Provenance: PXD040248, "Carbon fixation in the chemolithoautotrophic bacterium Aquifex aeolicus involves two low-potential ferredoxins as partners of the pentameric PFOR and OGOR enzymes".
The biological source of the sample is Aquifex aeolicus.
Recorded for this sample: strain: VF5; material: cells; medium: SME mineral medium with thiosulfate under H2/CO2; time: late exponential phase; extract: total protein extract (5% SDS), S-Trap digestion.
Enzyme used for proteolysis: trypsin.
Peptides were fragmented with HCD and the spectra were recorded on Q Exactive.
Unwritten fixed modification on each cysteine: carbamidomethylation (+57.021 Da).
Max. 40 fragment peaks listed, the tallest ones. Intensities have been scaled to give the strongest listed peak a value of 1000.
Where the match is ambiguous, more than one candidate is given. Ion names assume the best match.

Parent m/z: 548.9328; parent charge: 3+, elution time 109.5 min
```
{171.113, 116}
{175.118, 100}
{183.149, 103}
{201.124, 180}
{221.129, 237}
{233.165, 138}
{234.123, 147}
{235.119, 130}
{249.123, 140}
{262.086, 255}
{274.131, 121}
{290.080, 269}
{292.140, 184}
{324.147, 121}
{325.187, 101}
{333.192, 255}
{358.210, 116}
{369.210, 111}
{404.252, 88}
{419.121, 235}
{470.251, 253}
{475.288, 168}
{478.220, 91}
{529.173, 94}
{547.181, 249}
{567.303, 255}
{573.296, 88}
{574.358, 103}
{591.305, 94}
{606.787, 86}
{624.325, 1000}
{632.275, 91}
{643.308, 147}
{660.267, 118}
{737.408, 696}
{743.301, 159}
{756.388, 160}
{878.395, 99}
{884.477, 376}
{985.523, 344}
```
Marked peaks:
333.19	y2+
470.25	y3+
567.30	y4+
624.33	y5+
737.41	y6+
369.21	y6++
884.48	y7+
985.52	y8+
290.08	b2+
419.12	b3+
547.18	b5+
660.27	b6+
529.17	b5-H2O+
743.30	b7-H2O+
262.09	a2+
632.28	a6+
171.11	internal GI
221.13	internal TF-CO
235.12	internal PH
249.12	internal TF
292.14	internal GPH
324.15	internal HW
475.29	internal ITFI
478.22	internal GPHW
Plausible peptides:
1. CEEAGITFIGPHWK (confident, 99%)
Formula: C75H109N19O21S | Calculated mass: 1643.7766 Da | Precursor error: -0.0 ppm | Bond coverage: 10 of 13 | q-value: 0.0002 | Source protein: Pyruvate carboxylase n-terminal domain (pycB, O67483) | Position in protein: 94-107 | Organism: Aquifex aeolicus | Neutral mass: 1643.777 Da | Residues the ladder does not order: C1-E2, A4-G5, W13-K14